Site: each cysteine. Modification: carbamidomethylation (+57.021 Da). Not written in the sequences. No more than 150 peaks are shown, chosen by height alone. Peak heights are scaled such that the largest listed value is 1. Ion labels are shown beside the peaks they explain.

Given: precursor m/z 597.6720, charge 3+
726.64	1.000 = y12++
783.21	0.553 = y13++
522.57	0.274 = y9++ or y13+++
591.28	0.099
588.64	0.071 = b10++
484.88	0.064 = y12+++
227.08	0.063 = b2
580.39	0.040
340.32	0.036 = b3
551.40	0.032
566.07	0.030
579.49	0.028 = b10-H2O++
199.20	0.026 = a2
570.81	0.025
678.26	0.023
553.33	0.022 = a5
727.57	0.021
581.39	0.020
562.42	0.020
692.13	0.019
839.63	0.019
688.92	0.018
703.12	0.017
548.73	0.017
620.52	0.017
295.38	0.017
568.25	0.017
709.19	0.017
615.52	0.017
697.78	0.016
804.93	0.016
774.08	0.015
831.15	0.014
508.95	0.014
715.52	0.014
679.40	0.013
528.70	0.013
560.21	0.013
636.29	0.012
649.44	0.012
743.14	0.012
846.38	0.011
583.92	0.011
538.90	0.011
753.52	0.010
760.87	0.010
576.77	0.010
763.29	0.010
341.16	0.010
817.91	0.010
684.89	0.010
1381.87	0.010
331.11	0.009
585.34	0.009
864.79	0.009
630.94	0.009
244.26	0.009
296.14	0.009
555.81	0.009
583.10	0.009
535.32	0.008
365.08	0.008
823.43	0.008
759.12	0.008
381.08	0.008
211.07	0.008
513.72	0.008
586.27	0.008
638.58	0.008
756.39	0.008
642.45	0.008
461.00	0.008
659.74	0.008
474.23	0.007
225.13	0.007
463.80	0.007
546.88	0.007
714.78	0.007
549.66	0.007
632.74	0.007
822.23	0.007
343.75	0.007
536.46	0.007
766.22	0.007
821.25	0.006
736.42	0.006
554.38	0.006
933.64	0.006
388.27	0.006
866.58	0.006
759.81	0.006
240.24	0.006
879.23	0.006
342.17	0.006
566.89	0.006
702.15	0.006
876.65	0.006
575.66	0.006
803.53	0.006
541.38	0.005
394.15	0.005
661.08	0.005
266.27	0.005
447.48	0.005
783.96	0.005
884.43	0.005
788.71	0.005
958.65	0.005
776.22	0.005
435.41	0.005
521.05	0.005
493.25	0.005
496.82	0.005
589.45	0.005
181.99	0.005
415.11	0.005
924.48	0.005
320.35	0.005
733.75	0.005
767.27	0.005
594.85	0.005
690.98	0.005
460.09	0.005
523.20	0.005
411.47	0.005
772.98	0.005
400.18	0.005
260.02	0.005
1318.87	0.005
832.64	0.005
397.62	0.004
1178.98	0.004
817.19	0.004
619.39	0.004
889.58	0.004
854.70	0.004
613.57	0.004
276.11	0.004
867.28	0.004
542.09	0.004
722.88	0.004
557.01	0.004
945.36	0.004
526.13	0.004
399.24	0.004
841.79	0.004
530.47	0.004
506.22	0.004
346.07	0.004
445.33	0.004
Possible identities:
#1 LP(ox)LK(ox)PS(ph)LVAK(ox)ELNIK, highly likely
Modifications: oxidation on P2, oxidation on K4, phosphorylation on S6 and oxidation on K10 | Elemental formula: C78H140N19O26P | Precursor error: -0.7 ppm | Matched intensity: 62% | Protein: Phosphatidylinositol 4-phosphate 3-kinase C2 domain-containing subunit alpha (PIK3C2A, O00443) | Protein positions: 1093-1107 | Order taken from the database: L1-P2, K4-K10, E11-K15

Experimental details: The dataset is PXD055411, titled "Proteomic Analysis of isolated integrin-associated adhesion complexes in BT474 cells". Organism of origin: Homo sapiens. Sample conditions: strain: BT474; material: isolated integrin-associated adhesion complexes. Acquisition was done on LTQ FT. The fragment scans are low resolution (about ±0.5 m/z).